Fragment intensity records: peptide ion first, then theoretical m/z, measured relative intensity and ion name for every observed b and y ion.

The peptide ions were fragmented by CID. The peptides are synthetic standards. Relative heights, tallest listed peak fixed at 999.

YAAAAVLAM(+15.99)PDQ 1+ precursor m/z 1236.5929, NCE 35
359.156 10 y3
506.192 70 y4
547.287 20 b6
577.229 30 y5
660.372 70 b7
690.313 90 y6
731.409 130 b8
789.381 60 y7
860.418 130 y8
878.444 999 b9
931.455 20 y9
975.497 20 b10
1002.492 30 y10
1073.530 20 y11
1090.524 100 b11

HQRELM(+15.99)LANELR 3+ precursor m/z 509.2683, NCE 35
175.119 40 y1
266.125 20 b2
276.138 20 b4++
288.203 340 y2
332.680 40 b5++
406.198 130 b6++
417.246 30 y3
422.226 10 b3
431.726 30 y7++
462.740 100 b7++
488.268 999 y8++
498.258 170 b8++
531.289 110 y4
551.268 10 b4
555.280 90 b9++
602.326 130 y5
619.801 410 b10++
630.840 140 y10++
664.353 50 b5
676.343 40 b11++
694.869 400 y11++
715.410 70 y6
811.388 10 b6
862.445 10 y7

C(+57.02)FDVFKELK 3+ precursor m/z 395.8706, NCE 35
147.113 317 y1
195.123 49 y3++
259.171 73 y4++
260.197 755 y2
308.106 146 b2
332.705 292 y5++
382.239 999 y6++
389.239 122 y3
423.133 317 b3
439.753 901 y7++
463.707 609 b7++
513.287 731 y8++
517.334 122 y4
520.250 122 b8++
522.202 146 b4
664.403 49 y5
669.270 97 b5
797.365 24 b6
926.408 24 b7

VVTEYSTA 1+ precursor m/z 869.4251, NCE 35
429.234 95 b4
441.198 131 y4
570.241 166 y5
592.298 999 b5
671.288 274 y6
679.330 488 b6
770.357 24 y7
780.377 440 b7